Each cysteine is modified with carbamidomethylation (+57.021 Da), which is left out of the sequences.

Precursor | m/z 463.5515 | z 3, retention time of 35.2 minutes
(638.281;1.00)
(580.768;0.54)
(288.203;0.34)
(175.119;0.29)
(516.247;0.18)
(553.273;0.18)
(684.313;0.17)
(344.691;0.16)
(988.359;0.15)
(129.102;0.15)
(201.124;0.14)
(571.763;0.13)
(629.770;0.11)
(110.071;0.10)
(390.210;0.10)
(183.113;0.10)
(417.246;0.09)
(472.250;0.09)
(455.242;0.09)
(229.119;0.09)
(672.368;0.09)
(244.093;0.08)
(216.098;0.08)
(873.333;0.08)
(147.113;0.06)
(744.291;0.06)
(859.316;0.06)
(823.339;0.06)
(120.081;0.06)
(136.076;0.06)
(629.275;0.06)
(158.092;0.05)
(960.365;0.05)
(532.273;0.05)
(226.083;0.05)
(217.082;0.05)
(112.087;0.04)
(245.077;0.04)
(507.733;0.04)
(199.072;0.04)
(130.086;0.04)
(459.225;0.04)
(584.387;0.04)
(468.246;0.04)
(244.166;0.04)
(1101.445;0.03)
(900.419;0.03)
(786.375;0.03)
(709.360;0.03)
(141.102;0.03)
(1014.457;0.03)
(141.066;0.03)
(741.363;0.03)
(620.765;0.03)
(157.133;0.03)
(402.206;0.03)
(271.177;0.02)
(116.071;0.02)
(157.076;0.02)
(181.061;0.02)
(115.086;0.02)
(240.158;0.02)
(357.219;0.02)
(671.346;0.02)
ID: LDENNDRDEIR (high, 99%)
Calculated monoisotopic mass: 1387.6328 Da
Error: -0.1 ppm
Share of listed intensity explained: 64%
Bonds covered: 10 of 10
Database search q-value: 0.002
Measured neutral mass: 1387.633 Da
Residues whose order the peaks leave open: none
Assigned peaks: R-NH3 immonium at 112.087; y1-NH3 at 158.092; y1 at 175.119; a2 at 201.124; int EN-CO at 216.098; int DE-CO at 217.082; int EN-H2O at 226.083; b2 at 229.119; int EN at 244.093; int DE at 245.077; y2-NH3 at 271.177; y2 at 288.203; y5++ at 344.691; y6++ at 402.206; y3 at 417.246; y7++ at 459.225; y8-NH3++ at 507.733; y8++ at 516.247; y4 at 532.273; y9-H2O++ at 571.763; y9++ at 580.768; y10-H2O++ at 629.275; y10-NH3++ at 629.770; y10++ at 638.281; y5-NH3 at 671.346; y6-NH3 at 786.375; y7-NH3 at 900.419; y8-NH3 at 1014.457; b9 at 1101.445

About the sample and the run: The protease here was trypsin. The measurements used Orbitrap Exploris 480 as the mass spectrometer and HCD for fragmentation.